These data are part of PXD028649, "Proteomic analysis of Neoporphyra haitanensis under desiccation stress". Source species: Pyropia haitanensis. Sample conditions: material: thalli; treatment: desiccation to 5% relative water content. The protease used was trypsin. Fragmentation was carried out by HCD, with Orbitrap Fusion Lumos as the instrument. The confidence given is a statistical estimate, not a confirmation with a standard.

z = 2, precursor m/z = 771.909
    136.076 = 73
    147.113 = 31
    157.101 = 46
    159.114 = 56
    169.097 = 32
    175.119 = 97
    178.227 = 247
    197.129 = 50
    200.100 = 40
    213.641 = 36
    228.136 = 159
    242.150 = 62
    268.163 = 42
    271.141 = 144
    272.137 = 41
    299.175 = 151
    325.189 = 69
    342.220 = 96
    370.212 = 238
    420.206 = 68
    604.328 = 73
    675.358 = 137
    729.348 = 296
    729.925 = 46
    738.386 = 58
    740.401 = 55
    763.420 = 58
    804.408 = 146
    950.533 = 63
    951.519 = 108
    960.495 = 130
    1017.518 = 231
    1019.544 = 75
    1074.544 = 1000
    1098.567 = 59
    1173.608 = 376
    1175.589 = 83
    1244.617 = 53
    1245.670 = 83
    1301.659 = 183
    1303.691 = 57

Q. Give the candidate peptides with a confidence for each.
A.
1. AAVGAVGGGVEAALGMGR [confident]

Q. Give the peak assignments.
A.
1074.544	y12
1173.608	y13
370.212	b5
1017.518	y11
1301.659	y15
228.136	internal AVG
299.175	b4
804.408	y8
271.141	internal VGGG
675.358	y7
960.495	y10
175.119	y1
604.328	y6
420.206	y4
242.150	b3

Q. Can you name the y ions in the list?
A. y1, y4, y6, y7, y8, y10, y11, y12, y13 and y15.